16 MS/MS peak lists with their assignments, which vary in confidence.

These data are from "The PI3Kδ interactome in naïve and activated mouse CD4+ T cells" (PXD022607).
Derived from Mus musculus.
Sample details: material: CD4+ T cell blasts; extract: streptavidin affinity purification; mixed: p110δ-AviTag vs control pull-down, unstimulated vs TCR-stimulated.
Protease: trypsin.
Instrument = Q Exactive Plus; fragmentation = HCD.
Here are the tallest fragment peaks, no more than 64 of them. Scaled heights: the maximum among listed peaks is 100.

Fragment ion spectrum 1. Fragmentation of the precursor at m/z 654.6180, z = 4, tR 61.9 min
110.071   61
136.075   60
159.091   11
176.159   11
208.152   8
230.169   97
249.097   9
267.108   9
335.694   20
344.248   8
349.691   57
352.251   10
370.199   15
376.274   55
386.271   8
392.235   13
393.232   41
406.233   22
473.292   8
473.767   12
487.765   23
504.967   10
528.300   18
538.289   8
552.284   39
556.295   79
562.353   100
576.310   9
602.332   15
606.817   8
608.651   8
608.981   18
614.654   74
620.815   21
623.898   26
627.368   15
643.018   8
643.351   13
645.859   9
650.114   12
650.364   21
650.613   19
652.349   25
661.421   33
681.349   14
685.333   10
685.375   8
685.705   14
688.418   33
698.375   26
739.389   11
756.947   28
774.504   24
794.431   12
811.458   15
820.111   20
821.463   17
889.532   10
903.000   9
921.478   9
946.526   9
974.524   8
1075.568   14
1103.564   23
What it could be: {"(tmt)-RGS(-h2o)GELYEHEK(tmt)DLVWK(tmt)": "75%", "(tmt)-RGSGE(-h2o)LYEHEK(tmt)DLVWK(tmt)": "15%"}
The site of the modification is ambiguous.
Marked peaks (first sequence): y_2 = 562.353, cleaved tag = 230.169, b_12+++ = 614.654, immonium H = 110.071, immonium Y = 136.075, b_5++ = 349.691, y_1 = 376.274, b_8++ = 552.284, y_7++ = 688.418, y_3 = 661.421, y_8++ = 756.947, b_5 = 698.375, y_6++ = 623.898, b_13+++ = 652.349, y_4 = 774.504, b_7++ = 487.765, b_8 = 1103.564, b_6++ = 406.233, b_9++ = 620.815, p-NH3++++ = 650.364, p-NH3++++ iso1 = 650.613, y_9++ = 821.463, b_6 = 811.458, y_10+++ = 602.332, a_8 = 1075.568, b_5-NH3 = 681.349, b_14+++ iso1 = 685.705, b_6-NH3 = 794.431, p-H2O++++ = 650.114, internal HEK(tmt)D = 739.389, immonium W = 159.091, y_5 = 889.532, b_10++ = 685.333, y_8+++ = 504.967, a_7 = 946.526, b_12++ = 921.478, y_10++ = 903.000, internal EH = 267.108, b_11+++ = 576.310, internal EH-H2O = 249.097, b_1 = 386.271, b_14+++ = 685.375, b_7 = 974.524, internal K(tmt)D = 473.292

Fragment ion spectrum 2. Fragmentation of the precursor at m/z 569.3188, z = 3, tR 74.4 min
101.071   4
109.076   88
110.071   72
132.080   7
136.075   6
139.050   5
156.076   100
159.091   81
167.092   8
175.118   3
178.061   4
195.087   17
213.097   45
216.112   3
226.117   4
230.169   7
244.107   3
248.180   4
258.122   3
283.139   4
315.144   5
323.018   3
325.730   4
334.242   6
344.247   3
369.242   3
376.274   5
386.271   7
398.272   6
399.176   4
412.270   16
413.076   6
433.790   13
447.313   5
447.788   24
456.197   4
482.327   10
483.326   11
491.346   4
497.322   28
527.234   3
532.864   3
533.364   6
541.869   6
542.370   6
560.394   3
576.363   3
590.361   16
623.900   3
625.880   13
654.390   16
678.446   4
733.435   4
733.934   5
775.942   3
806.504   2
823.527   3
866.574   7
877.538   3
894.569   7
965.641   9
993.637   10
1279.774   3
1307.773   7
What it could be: {"(tmt)-RIPVQAVWAGWGH": "99%"}
Modifications: a TMT 6/10/11-plex tag on the N-terminus; Precursor mass error: -4.1 ppm; Matched intensity: 69%; Residues the ladder does not order: I2-Q5
Marked peaks: y_1 = 156.076, immonium W = 159.091, immonium H = 110.071, y_2 = 213.097, b_7++ = 497.322, b_6++ = 447.788, y_2-H2O = 195.087, b_5++ = 412.270, b_8++ = 590.361, b_10++ = 654.390, b_9++ = 625.880, b_2-NH3 = 482.327, b_7 = 993.637, a_7 = 965.641, cleaved tag = 230.169, b_6 = 894.569, b_10 = 1307.773, b_1 = 386.271, a_6 = 866.574, internal WAG = 315.144, b_4-NH3 = 678.446, immonium Q = 101.071, y_4 = 456.197, y_3 = 399.176, b_12++ = 775.942, y_5 = 527.234, internal GW = 244.107, b_6-NH3 = 877.538, internal WA = 258.122, b_5 = 823.527, internal GW-CO = 216.112, a_10 = 1279.774, b_5-NH3 = 806.504

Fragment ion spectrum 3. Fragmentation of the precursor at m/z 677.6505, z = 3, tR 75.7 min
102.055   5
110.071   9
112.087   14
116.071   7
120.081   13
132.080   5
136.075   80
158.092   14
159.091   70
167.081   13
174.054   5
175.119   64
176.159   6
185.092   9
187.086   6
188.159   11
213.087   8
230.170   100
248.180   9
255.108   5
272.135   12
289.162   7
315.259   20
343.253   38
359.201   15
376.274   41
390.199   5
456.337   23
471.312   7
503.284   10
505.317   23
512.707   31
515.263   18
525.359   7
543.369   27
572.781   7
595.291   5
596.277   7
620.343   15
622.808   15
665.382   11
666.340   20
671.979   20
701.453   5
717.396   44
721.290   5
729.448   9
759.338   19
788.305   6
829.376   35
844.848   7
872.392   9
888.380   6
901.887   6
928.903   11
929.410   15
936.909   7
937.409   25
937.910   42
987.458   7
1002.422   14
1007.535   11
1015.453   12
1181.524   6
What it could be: {"(tmt)-LISWYDNEYGYSNR with a sodium ion in place of a proton (+21.982 Da) (unlocalised)": "90%"}
Marked peaks: cleaved tag = 230.170, immonium Y = 136.075, immonium W = 159.091, y_1 = 175.119, b_1 = 343.253, b_3 = 543.369, b_2 = 456.337, p-NH3+++ = 671.979, a_1 = 315.259, y_6 = 759.338, immonium R-NH3 = 112.087, y_1-NH3 = 158.092, y_8 = 1002.422, y_2-NH3 = 272.135, b_4 = 729.448, b_3-H2O = 525.359, y_5 = 596.277, y_2 = 289.162, y_13++ = 844.848, y_7 = 888.380, y_12++ = 788.305, a_4 = 701.453, immonium E = 102.055

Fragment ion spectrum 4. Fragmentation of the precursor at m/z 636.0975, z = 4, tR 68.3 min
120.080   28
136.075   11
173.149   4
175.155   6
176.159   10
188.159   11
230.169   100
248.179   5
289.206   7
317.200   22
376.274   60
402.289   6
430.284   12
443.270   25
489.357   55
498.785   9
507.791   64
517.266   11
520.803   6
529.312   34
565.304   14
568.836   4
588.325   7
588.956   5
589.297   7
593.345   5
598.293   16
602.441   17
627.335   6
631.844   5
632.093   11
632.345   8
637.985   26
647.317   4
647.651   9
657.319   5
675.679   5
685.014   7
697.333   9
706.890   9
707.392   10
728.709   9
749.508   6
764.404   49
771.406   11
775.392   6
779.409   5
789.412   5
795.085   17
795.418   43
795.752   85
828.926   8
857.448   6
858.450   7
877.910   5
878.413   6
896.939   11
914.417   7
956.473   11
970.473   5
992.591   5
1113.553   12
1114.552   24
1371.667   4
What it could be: not identified

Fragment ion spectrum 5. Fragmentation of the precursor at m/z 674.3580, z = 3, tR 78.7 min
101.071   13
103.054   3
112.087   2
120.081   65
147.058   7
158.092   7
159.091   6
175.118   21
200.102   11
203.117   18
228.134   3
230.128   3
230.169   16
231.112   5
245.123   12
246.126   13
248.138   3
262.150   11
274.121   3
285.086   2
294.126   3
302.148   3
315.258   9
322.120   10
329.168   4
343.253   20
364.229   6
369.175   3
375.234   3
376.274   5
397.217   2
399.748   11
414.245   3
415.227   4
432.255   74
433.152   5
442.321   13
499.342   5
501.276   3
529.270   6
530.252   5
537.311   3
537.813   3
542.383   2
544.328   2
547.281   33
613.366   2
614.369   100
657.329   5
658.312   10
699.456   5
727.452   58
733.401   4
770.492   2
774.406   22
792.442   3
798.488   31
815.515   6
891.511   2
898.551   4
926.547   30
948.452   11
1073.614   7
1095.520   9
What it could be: no reliable match

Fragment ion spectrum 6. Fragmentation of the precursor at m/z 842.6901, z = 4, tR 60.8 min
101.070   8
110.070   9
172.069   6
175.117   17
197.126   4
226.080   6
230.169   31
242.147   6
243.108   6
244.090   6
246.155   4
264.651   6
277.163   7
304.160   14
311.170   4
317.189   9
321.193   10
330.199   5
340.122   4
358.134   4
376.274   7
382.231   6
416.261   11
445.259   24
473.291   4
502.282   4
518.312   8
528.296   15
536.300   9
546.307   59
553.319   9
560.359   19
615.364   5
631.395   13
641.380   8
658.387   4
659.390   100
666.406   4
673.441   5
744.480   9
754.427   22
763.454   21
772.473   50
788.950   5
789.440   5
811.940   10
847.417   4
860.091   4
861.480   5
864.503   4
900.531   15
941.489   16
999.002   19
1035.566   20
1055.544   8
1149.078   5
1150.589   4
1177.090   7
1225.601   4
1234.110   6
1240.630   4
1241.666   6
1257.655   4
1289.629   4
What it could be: {"(tmt)-SQTLIQNGGEIDC(cam)VDK(tmt)DGNTPLHVAAR via the M+1 peak": "99%"}
Modifications: a TMT 6/10/11-plex tag on the N-terminus, carbamidomethylation on C13 and a TMT 6/10/11-plex tag on K16; Matched intensity: 83%; Species: Mus musculus; Residues the ladder does not order: S1-Q2, G8-E10, G18-N19
Marked peaks: b_4 = 659.390, b_3 = 546.307, b_5 = 772.473, cleaved tag = 230.169, b_2 = 445.259, y_12++ = 754.427, y_7 = 763.454, y_10 = 1035.566, y_16++ = 999.002, y_1 = 175.117, y_15++ = 941.489, b_3-H2O = 528.296, b_6 = 900.531, a_4 = 631.395, y_4 = 416.261, y_13++ = 811.940, y_5 = 553.319, immonium H = 110.070, a_5 = 744.480, y_3 = 317.189, immonium Q = 101.070, y_17++ = 1055.544, b_4-H2O = 641.380, a_3 = 518.312, y_20++ = 1177.090, y_5++ = 277.163, y_21++ = 1234.110, internal NG = 172.069, internal IQ = 242.147, y_7++ = 382.231, internal QN = 243.108, internal GGE = 244.090, internal GGE-H2O = 226.080, y_14++ = 861.480, internal DK(tmt) = 473.291, y_11 = 1150.589, b_10 = 1257.655, y_22-NH3++ = 1289.629, internal NGGE = 358.134, y_21-NH3++ = 1225.601, y_6 = 666.406, y_8 = 864.503, b_10-NH3 = 1240.630, y_2 = 246.155

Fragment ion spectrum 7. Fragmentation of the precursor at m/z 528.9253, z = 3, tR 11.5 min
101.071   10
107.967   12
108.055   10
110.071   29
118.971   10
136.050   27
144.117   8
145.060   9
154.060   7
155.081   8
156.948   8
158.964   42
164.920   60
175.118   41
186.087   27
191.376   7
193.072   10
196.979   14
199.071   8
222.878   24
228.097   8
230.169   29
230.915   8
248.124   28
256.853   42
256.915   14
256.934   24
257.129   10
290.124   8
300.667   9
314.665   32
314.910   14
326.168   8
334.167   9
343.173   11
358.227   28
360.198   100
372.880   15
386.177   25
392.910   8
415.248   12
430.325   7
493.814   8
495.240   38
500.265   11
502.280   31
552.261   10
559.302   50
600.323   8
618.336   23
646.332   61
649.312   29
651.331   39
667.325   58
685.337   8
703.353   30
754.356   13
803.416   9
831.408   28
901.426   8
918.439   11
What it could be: {"(tmt)-QGSGSGQSPGH(ox)GQR": "40%", "(tmt)-QGSGSGQSP(ox)GHGQR": "35%"}
The site of the modification is ambiguous.
Marked peaks (first sequence): y_3 = 360.198, b_5 = 646.332, y_6 = 667.325, b_4 = 559.302, y_1 = 175.118, y_4-H2O = 495.240, b_3 = 502.280, b_6 = 703.353, cleaved tag = 230.169, immonium H = 110.071, b_1 = 358.227, b_7 = 831.408, internal GQ = 186.087, a_5 = 618.336, y_7 = 754.356, b_2 = 415.248, b_8 = 918.439, y_3-NH3 = 343.173, y_4++ = 257.129, immonium Q = 101.071, y_6++ = 334.167, internal GS = 145.060, a_7 = 803.416, b_6-H2O = 685.337, internal PG = 155.081

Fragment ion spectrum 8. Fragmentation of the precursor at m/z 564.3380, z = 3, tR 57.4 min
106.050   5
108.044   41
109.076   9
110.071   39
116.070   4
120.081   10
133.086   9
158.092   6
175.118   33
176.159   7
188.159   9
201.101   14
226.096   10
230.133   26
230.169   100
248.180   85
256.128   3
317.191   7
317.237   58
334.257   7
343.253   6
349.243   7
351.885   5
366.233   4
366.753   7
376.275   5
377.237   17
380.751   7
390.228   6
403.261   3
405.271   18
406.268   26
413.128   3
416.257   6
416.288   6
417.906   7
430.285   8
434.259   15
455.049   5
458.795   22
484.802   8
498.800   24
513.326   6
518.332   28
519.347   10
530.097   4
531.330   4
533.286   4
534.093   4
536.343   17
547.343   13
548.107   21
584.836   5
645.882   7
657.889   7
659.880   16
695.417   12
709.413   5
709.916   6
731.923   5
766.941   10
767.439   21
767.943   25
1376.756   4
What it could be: {"(tmt)-FVM(diox)K(tmt)PPQVVR": "90%"}
Modifications: a TMT 6/10/11-plex tag on the N-terminus, dioxidation on M3 and a TMT 6/10/11-plex tag on K4; Precursor mass error: -5.0 ppm; Matched intensity: 29%; Species: Mus musculus; Residues the ladder does not order: V2-K4, P5-Q7
Marked peaks: cleaved tag = 230.169, y_1 = 175.118, y_7-NH3++ = 518.332, b_4++ = 498.800, b_1 = 377.237, b_7++ = 659.880, y_6 = 695.417, immonium F = 120.081, a_1 = 349.243, y_9++ = 657.889, y_1-NH3 = 158.092, b_8++ iso1 = 709.916, b_8++ = 709.413

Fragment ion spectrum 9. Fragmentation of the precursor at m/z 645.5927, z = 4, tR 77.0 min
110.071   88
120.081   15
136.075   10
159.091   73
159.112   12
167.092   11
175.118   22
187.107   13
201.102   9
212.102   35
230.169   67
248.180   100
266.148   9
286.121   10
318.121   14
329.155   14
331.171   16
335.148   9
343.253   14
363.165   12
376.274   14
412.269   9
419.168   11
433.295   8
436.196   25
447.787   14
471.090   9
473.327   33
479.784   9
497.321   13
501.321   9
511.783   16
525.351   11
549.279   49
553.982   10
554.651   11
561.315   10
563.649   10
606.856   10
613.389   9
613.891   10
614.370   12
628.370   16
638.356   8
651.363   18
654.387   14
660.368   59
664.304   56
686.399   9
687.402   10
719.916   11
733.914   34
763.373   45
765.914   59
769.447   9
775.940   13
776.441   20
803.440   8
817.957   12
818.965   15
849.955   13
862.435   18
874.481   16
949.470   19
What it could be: {"(tmt)-LTGM(ox)AFRVPTPNVSVVDLTC(cam)R via the M+1 peak": "95%"}
Modifications: a TMT 6/10/11-plex tag on the N-terminus, oxidation on M4 and carbamidomethylation on C20; Matched intensity: 43%; Residues the ladder does not order: T2-G3, M4-R7, P9-T10, P11-N12
Marked peaks: cleaved tag = 230.169, b_12++ = 765.914, b_10++ = 660.368, y_5 = 664.304, y_4 = 549.279, y_6 = 763.373, a_3 = 473.327, y_3 = 436.196, y_1 = 175.118, y_8 = 949.470, y_7 = 862.435, b_10-H2O++ = 651.363, b_7++ = 511.783, immonium F = 120.081, b_1 = 343.253, y_2-NH3 = 318.121, b_14-H2O++ = 849.955, y_3-NH3 = 419.168, b_8++ = 561.315, b_3 = 501.321, y_2 = 335.148

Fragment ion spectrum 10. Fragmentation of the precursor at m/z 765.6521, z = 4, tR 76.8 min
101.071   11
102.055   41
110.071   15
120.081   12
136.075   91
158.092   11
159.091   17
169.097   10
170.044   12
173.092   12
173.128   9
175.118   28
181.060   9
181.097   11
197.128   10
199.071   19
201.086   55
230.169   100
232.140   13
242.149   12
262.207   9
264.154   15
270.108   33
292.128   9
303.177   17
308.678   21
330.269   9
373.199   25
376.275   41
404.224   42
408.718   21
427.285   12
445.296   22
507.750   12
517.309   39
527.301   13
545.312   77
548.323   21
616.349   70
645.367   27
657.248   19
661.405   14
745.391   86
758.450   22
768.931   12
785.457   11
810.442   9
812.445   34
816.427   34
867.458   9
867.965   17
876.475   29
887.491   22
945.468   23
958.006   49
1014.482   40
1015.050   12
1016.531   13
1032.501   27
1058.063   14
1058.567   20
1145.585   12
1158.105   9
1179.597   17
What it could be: {"(tmt)-SK(succ)AEAESLYQSK(tmt)YEELQITAGR": "90%"}
Modifications: a TMT 6/10/11-plex tag on the N-terminus, succinylation on K2 and a TMT 6/10/11-plex tag on K12; Precursor mass error: -2.3 ppm; Matched intensity: 80%; Species: Homo sapiens; Residues the ladder does not order: S1-K2
Marked peaks: cleaved tag = 230.169, immonium Y = 136.075, b_4 = 745.391, b_2 = 545.312, b_3 = 616.349, internal AE = 201.086, y_14++ = 958.006, y_4 = 404.224, immonium E = 102.055, b_7-H2O = 1014.482, y_5 = 517.309, b_5 = 816.427, y_12++ = 812.445, y_13++ = 876.475, y_1 = 175.118, y_6 = 645.367, b_7 = 1032.501, b_4++ = 373.199, b_6 = 945.468, y_7 = 758.450, y_8 = 887.491, internal SK(tmt) = 445.296, b_5++ = 408.718, b_3++ = 308.678, y_16++ iso1 = 1058.567, y_3 = 303.177, y_13-NH3++ = 867.965, y_10 = 1179.597, b_2-H2O++ = 264.154, y_16++ = 1058.063, b_2-H2O = 527.301, y_9 = 1016.531, y_2 = 232.140, internal SK(tmt)-H2O = 427.285, b_8 = 1145.585, internal TA = 173.092, y_11++ = 768.931, internal LQ = 242.149, b_7-H2O++ = 507.750, y_1-NH3 = 158.092, immonium Q = 101.071, internal YQ = 292.128, y_18++ = 1158.105

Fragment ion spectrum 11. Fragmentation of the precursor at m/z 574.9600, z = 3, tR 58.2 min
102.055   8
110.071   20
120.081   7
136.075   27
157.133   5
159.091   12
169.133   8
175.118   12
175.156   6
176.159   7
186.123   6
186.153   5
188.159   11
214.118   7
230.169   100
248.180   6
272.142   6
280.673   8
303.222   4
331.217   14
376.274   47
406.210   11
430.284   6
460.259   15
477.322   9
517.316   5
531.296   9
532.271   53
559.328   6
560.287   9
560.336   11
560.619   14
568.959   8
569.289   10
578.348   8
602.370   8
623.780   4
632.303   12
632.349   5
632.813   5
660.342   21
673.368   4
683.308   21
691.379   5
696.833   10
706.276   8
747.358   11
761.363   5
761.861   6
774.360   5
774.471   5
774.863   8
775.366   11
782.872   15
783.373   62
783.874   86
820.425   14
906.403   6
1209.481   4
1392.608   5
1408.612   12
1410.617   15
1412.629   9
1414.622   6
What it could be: no confident match

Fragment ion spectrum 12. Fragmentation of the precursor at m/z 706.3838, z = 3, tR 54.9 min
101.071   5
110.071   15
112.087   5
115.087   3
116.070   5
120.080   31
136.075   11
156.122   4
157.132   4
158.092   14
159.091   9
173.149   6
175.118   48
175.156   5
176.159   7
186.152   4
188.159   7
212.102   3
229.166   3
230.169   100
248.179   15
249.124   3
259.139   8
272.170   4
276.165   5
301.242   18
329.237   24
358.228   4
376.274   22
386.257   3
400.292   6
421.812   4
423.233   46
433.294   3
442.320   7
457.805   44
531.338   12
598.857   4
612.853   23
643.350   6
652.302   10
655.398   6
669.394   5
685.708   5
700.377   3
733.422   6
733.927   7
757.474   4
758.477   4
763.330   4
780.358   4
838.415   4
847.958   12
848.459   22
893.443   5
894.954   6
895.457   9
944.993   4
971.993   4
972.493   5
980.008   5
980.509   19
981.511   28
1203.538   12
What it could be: {"(tmt)-VIK(tmt)DFM(diox)IQGGDFTR": "90%"}
Modifications: a TMT 6/10/11-plex tag on the N-terminus, a TMT 6/10/11-plex tag on K3 and dioxidation on M6; Precursor mass error: -4.6 ppm; Matched intensity: 68%; Species: Mus musculus; Residues the ladder does not order: G9-D11
Marked peaks: cleaved tag = 230.169, y_1 = 175.118, y_3 = 423.233, b_4++ = 457.805, immonium F = 120.080, b_1 = 329.237, b_6++ = 612.853, b_11++ iso1 = 848.459, a_1 = 301.242, y_1-NH3 = 158.092, y_10 = 1203.538, b_5++ = 531.338, b_11++ = 847.958, y_6 = 652.302, y_13++ iso1 = 895.457, y_2-NH3 = 259.139, b_2 = 442.320, b_8++ iso1 = 733.927, b_8++ = 733.422, b_3++ = 400.292, y_13++ = 894.954, b_7++ = 669.394, immonium R-NH3 = 112.087, y_8 = 893.443, y_2 = 276.165, immonium Q = 101.071, y_7 = 780.358, y_12++ = 838.415, y_7-NH3 = 763.330, p-H2O+++ = 700.377, internal FT = 249.124

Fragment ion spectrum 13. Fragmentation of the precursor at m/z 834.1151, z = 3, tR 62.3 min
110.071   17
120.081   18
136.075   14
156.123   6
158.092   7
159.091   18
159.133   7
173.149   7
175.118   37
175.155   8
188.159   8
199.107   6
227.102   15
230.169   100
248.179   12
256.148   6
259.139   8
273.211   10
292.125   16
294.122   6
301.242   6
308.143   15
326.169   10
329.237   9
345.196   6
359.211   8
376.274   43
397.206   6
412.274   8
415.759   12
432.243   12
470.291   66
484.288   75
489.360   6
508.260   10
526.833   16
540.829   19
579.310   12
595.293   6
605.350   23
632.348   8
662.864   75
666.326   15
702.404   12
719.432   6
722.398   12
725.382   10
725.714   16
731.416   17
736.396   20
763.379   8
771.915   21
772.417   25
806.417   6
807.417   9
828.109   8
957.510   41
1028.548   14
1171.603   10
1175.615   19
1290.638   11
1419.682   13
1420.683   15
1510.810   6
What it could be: {"(tmt)-EK(tmt)NHIEDFAPEVAWVTR via the M+1 peak": "99%"}
Modifications: a TMT 6/10/11-plex tag on the N-terminus and a TMT 6/10/11-plex tag on K2; Matched intensity: 63%; Species: Mus musculus; Residues the ladder does not order: P10-E11, A13-T16
Marked peaks: cleaved tag = 230.169, b_4++ = 484.288, b_7++ = 662.864, y_8 = 957.510, y_1 = 175.118, b_9++ iso1 = 772.417, b_6++ = 605.350, b_9++ = 771.915, b_8++ = 736.396, b_5++ = 540.829, y_10 = 1175.615, immonium W = 159.091, immonium F = 120.081, immonium H = 110.071, y_6 = 731.416, internal PE = 227.102, y_12 iso1 = 1420.683, y_9 = 1028.548, y_12 = 1419.682, b_3++ = 415.759, y_10-H2O++ = 579.310, y_11 = 1290.638, internal PEV = 326.169, y_2-NH3 = 259.139, b_1 = 359.211, y_5 = 632.348, p-NH3+++ = 828.109, y_1-NH3 = 158.092, internal APEV = 397.206, internal PE-CO = 199.107, y_15+++ = 595.293

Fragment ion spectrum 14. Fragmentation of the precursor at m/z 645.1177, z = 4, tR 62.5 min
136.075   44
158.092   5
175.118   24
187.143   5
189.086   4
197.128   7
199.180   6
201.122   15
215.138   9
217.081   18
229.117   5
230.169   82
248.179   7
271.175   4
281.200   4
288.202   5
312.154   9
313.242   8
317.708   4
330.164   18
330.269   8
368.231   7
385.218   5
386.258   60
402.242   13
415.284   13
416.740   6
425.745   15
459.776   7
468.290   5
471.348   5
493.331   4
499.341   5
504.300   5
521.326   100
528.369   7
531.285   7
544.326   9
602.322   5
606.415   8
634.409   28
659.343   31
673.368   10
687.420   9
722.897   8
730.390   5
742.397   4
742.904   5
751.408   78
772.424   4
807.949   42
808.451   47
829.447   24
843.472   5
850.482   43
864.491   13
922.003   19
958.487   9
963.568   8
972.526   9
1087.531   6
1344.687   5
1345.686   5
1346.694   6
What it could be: {"YK(tmt)ITDIIGK(tmt)EEGLGAENLR": "99%"}
Modifications: a TMT 6/10/11-plex tag on K2 and a TMT 6/10/11-plex tag on K9; Precursor mass error: -6.3 ppm; Matched intensity: 86%; Species: Mus musculus; Residues the ladder does not order: Y1-K2
Marked peaks: b_2 = 521.326, cleaved tag = 230.169, y_12++ = 751.408, y_13++ iso1 = 808.451, immonium Y = 136.075, b_5 = 850.482, y_13++ = 807.949, y_6 = 659.343, b_3 = 634.409, y_1 = 175.118, y_8 = 829.447, y_15++ = 922.003, internal ITD = 330.164, internal TD = 217.081, b_5++ = 425.745, internal DI-CO = 201.122, y_3 = 402.242, internal GK(tmt) = 415.284, y_14++ = 864.491, internal GK(tmt)EE = 673.368, internal GK(tmt)E = 544.326, y_9 = 958.487, internal ITD-H2O = 312.154, internal IT = 215.138, internal K(tmt)ITD = 687.420, y_16++ = 972.526, y_11++ = 722.897, a_3 = 606.415, b_6 = 963.568, internal IT-H2O = 197.128, internal IGK(tmt) = 528.369, b_4++ = 368.231, y_4 = 531.285, y_10 = 1087.531, b_5-H2O++ = 416.740, internal DI = 229.117, internal K(tmt)I = 471.348, y_3-NH3 = 385.218, internal IT-CO = 187.143, y_1-NH3 = 158.092, y_5 = 602.322, y_2 = 288.202, y_12-H2O++ iso1 = 742.904, b_2-NH3 = 504.300, b_3++ = 317.708, y_7 = 772.424, internal TD-CO = 189.086, y_12-H2O++ = 742.397, y_2-NH3 = 271.175, a_2 = 493.331

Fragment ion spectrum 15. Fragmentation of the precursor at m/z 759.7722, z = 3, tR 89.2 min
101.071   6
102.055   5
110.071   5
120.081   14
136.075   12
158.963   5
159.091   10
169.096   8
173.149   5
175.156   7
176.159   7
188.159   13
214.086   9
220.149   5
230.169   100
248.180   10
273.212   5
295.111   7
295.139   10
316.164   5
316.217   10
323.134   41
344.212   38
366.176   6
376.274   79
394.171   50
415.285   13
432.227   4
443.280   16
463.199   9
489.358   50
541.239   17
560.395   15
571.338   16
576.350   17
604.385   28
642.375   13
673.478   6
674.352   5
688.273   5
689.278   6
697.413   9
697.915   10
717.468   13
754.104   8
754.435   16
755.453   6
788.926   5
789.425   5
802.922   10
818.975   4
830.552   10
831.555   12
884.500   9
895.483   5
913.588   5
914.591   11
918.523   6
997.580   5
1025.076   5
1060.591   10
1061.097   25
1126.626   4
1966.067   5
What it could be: none found

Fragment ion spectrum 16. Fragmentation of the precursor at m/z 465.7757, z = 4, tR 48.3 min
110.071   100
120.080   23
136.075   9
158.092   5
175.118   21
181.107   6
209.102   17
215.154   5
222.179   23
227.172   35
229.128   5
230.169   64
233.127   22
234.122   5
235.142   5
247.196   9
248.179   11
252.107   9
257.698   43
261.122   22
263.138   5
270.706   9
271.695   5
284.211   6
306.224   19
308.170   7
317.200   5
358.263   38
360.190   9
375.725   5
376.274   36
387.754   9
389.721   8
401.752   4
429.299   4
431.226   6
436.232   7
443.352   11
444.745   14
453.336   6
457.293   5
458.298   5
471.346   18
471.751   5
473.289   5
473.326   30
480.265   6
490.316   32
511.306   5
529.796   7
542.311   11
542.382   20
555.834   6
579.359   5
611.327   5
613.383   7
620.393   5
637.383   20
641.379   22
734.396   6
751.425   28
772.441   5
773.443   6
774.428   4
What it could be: {"(tmt)-KIAPYVAHNFNK(tmt)": "65%", "K(tmt)IAPYVAHNFNK(tmt)": "35%"}
The site of the modification is ambiguous.
Marked peaks (first sequence): immonium H = 110.071, cleaved tag = 230.169, b_1 = 358.263, y_1 = 376.274, b_2-H2O++ = 227.172, y_2 = 490.316, y_4 = 751.425, immonium F = 120.080, internal PY-CO = 233.127, internal PY = 261.122, b_3 = 542.382, y_3 = 637.383, b_2 = 471.346, internal AH = 209.102, y_5++ = 444.745, a_2 = 443.352, immonium Y = 136.075, internal HN = 252.107, internal PYV = 360.190, y_5-NH3++ = 436.232, y_7++ = 529.796, internal VAH = 308.170, b_2-H2O = 453.336, y_4-NH3 = 734.396, internal AH-CO = 181.107, y_6++ = 480.265, internal APYV = 431.226, internal YV-CO = 235.142, b_3++ = 271.695, internal YV = 263.138, y_6-NH3++ = 471.751, y_2-NH3 = 473.289, y_8++ = 611.327, b_5++ = 401.752